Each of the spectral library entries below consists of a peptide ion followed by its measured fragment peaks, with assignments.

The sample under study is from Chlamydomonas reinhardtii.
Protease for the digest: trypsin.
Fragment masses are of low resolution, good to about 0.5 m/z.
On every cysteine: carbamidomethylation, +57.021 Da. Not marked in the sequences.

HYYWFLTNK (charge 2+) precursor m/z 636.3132
228.1 2;
261.1 3 <y2>;
273.2 8 <a2>;
301.1 19 <b2>;
302.2 3;
338.2 4;
362.3 4 <y3>;
416.3 3;
446.2 8 <b3-H2O>;
460.3 3;
464.2 4 <b3>;
467.2 3;
475.3 3 <y4>;
497.4 2;
520.8 14;
521.5 16;
536.3 3;
538.3 2;
550.6 2;
551.5 3;
553.2 6;
554.2 3;
567.6 2;
571.3 2;
572.4 3;
575.5 2;
578.3 3;
580.4 4;
587.0 10;
588.2 5;
590.4 2;
597.2 2;
600.3 5;
603.4 3;
604.2 4;
605.1 2;
606.2 2;
609.3 6;
609.9 6;
611.1 4;
617.7 7;
618.3 32;
619.0 21;
621.4 2;
622.4 7;
623.4 7;
624.6 8;
625.4 3;
626.6 5;
627.6 100 <p-H2O^2>;
685.4 2;
693.4 4;
700.7 5;
701.5 9;
706.6 2;
714.1 5;
729.5 3;
734.2 4;
738.6 2;
772.6 2;
783.2 2;
797.4 6 <b5>;
798.4 2 <b5 13C>;
808.5 12 <y6>;
809.4 4 <y6 13C>;
829.0 3;
849.4 3;
856.5 4;
880.6 3;
882.5 3;
884.6 3;
893.5 3;
894.6 2;
901.6 3;
902.7 5;
903.5 3;
910.5 8 <b6>;
911.5 4 <b6 13C>;
971.6 41 <y7>;
972.6 21 <y7 13C>;
986.5 5;
987.5 3;
993.5 2;
994.5 3;
1000.6 3;
1011.5 3 <b7>;
1012.6 3;
1040.7 5;
1041.7 3;
1072.6 5;
1073.6 3;
1125.6 2 <b8>;
1126.5 2;
1134.7 17 <y8>;
1135.6 8 <y8 13C>;
1150.6 4;
1151.6 3;
1168.6 4;
1169.6 3;
1224.7 3
Est. probability: 99%

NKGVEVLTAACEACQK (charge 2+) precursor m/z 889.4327
399.3 15 <b4>;
435.1 16;
506.3 13 <y4>;
602.4 13;
626.6 13;
627.4 35 <b6>;
628.4 12 <b6 13C>;
635.2 10 <y5>;
649.5 23;
650.4 9;
664.7 53;
665.5 51;
686.6 18;
687.5 14;
714.6 24;
721.7 61;
722.6 20;
727.1 25;
728.0 10;
730.1 11;
740.5 42 <b7>;
741.5 22 <b7 13C>;
748.0 17;
763.7 16;
795.3 37 <y6>;
796.3 15 <y6 13C>;
797.3 9;
802.4 12;
816.5 17;
823.0 24;
824.3 9;
825.6 10;
826.8 10;
832.3 14;
833.1 18;
835.2 11;
837.2 11;
838.2 18;
840.1 13;
841.5 24 <b8>;
842.5 18;
844.2 9;
845.4 15;
853.0 31;
854.3 22;
856.8 11;
861.4 11;
862.7 10;
866.4 68 <y7>;
867.3 28 <y7 13C>;
868.3 15;
871.4 55;
872.3 83;
873.2 10;
874.0 9;
876.0 10;
877.4 10;
878.9 22;
880.7 35 <p-H2O^2>;
881.4 18;
912.6 33 <b9>;
913.6 15 <b9 13C>;
926.1 10;
937.4 47 <y8>;
938.5 34 <y8 13C>;
956.9 10;
961.8 46;
962.6 44;
963.6 16;
965.7 10 <b10-H2O>;
967.9 11;
968.8 14;
983.7 30 <b10>;
984.7 11 <b10 13C>;
986.5 10;
999.2 10;
1006.8 9;
1025.7 11;
1038.6 100 <y9>;
1039.5 53 <y9 13C>;
1040.5 18;
1087.3 10;
1088.4 12;
1089.2 10;
1151.6 70 <y10>;
1152.5 48 <y10 13C>;
1153.6 16;
1169.7 14;
1250.6 28 <y11>;
1251.7 32;
1252.8 15;
1272.7 10 <b12>;
1344.8 11;
1379.8 46 <y12>;
1380.7 41 <y12 13C>;
1381.6 15;
1504.8 13;
1535.9 40 <y14>;
1536.8 39 <y14 13C>;
1537.8 14
Est. probability: 99%

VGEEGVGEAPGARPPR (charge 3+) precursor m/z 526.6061
157.0 1;
187.1 2;
242.1 1;
259.0 2;
284.2 1;
286.1 3 <b3>;
303.1 1;
316.1 3;
339.2 1;
352.1 1;
367.3 1;
369.2 3 <y3>;
370.1 1 <y3 13C>;
375.8 5;
376.6 1;
381.6 1;
388.4 2;
395.2 2;
397.3 5 <b4-H2O>;
411.3 17 <y8^2>;
412.3 2;
414.3 1;
415.2 10 <b4>;
416.3 1 <b4 13C>;
420.4 2;
424.2 3;
431.7 2;
441.6 1;
444.6 1;
454.2 3;
455.3 1;
461.5 1;
462.3 3;
466.7 2;
468.6 4;
469.4 2;
472.2 5 <b5>;
473.3 2 <b5 13C>;
474.6 5;
475.8 9 <y9^2>;
476.8 2;
484.1 2;
487.9 3;
489.1 1;
490.3 20;
491.1 5;
493.7 3;
494.9 4;
496.1 3;
499.3 4;
500.1 2;
504.3 100 <y10^2>;
505.3 11;
506.3 1;
507.4 1;
508.3 20 <y4-NH3>;
509.1 8 <y4-NH3 13C>;
514.5 3;
515.2 3;
516.5 2;
517.4 42;
518.1 9;
519.2 2;
520.4 4;
521.0 1;
535.2 1;
537.4 2;
543.3 2;
553.1 3;
554.0 21 <y11^2>;
555.0 4;
557.0 2;
558.1 1;
571.3 9 <b6>;
572.2 2 <b6 13C>;
582.4 64 <y12^2>;
583.3 10;
610.3 2;
625.3 2;
628.1 1;
638.0 2;
646.9 32 <y13^2>;
647.8 5;
653.5 2 <y6>;
681.6 1;
682.3 1;
701.1 1;
702.1 1;
703.8 2;
711.4 11 <y14^2>;
712.3 3;
725.1 1;
731.1 3;
740.0 29 <y15^2>;
741.0 3;
764.9 1;
766.1 1;
767.3 2;
828.4 1;
829.4 1
Est. probability: 99%

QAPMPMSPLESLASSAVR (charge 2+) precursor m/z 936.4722
369.2 4;
410.2 3 <b4-H2O>;
411.2 4 <b4-NH3>;
508.3 3 <b5-NH3>;
519.3 5 <y5>;
563.2 4;
583.4 2;
590.3 4 <y6>;
631.2 2;
656.1 2;
702.4 4;
703.3 3;
708.4 2;
713.8 3;
714.5 3;
723.1 63 <y14^2>;
726.3 4 <b7-NH3>;
727.4 3;
743.5 6;
748.9 2;
752.5 6;
790.4 6 <y8>;
800.4 3;
803.0 2;
820.3 2;
821.3 3;
831.0 2;
837.1 100 <y16^2>;
840.0 5;
840.9 5;
843.7 3;
845.0 3;
849.5 7;
853.1 3;
854.1 2;
860.7 4;
864.5 4;
865.4 4;
866.5 3;
882.5 3;
883.3 3;
887.7 2;
889.8 3;
891.9 3;
893.8 8;
897.1 2;
899.5 2;
900.4 6;
901.1 3;
901.7 3;
902.7 3;
904.0 3;
905.2 4;
907.9 3;
909.2 13;
910.0 12;
910.8 3;
912.2 6;
913.0 2;
913.8 3;
918.1 52;
919.1 37;
920.1 4;
922.9 2;
923.9 6;
924.9 4;
927.6 66 <p-H2O^2>;
928.6 2;
988.7 4;
989.6 3;
1027.6 4;
1051.8 2;
1065.4 3;
1066.3 2;
1082.9 3;
1084.7 2;
1085.7 4;
1109.2 4;
1112.6 3 <y11-NH3>;
1113.5 3;
1122.0 2;
1129.6 23 <y11>;
1130.6 11 <y11 13C>;
1185.4 2;
1202.6 3;
1203.6 3;
1206.9 3;
1216.7 21 <y12>;
1217.7 10 <y12 13C>;
1233.6 4;
1288.2 4;
1353.7 2 <b13>;
1444.7 24 <y14>;
1445.8 15 <y14 13C>;
1485.7 6;
1486.7 5;
1487.8 3;
1503.7 6;
1672.9 6 <y16>;
1673.9 4 <y16 13C>
Est. probability: 99%

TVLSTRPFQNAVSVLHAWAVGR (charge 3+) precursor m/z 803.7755
399.0 6;
548.6 5;
551.4 10;
585.5 7;
588.4 15 <y5>;
589.5 4 <y5 13C>;
599.6 4;
608.7 17 <b11^2>;
640.5 5 <b6-H2O>;
658.2 10 <b12^2>;
659.4 23 <y6>;
660.5 10 <y6 13C>;
665.4 8;
692.6 14 <b13-H2O^2>;
695.4 5;
704.2 100;
727.5 5;
732.5 5;
733.6 4;
737.5 11 <y20^3 or b7-H2O>;
739.4 5;
741.7 8;
742.6 7;
757.6 5;
760.9 9;
768.5 5;
769.5 5;
770.7 6;
778.0 10;
779.5 6;
780.6 8;
783.1 5;
784.3 6;
785.1 7;
786.1 21;
787.0 8;
788.1 9;
789.1 7;
791.9 12;
793.0 6;
796.5 24 <y7>;
797.5 9 <y7 13C>;
818.7 11;
819.4 6;
828.5 6;
830.4 4;
831.4 6;
832.6 6;
836.3 5;
837.2 4;
843.6 6;
844.4 15;
845.2 6;
856.1 21;
856.9 5;
860.8 6;
861.6 9;
862.8 15;
863.7 19;
864.7 15;
865.5 6;
867.4 5;
870.2 9;
876.3 18 <b16^2>;
877.0 8;
877.8 6;
885.4 5;
896.2 7;
897.2 5;
900.6 7;
909.6 17 <y8>;
910.6 10 <y8 13C>;
911.5 8;
912.2 17;
913.4 6;
915.4 5;
931.0 5;
951.3 5;
972.3 6;
980.2 5;
981.5 6;
985.3 10;
998.8 9;
1004.5 8;
1005.3 6;
1015.5 5;
1040.3 7;
1048.8 11 <y19^2>;
1049.8 6;
1056.7 5;
1089.9 6 <b20^2>;
1095.7 15 <y10>;
1096.7 12 <y10 13C>;
1105.4 21 <y20^2>;
1106.3 11;
1109.8 7;
1169.7 8;
1170.7 7;
1194.8 5 <y11>;
1615.1 5
Est. probability: 99%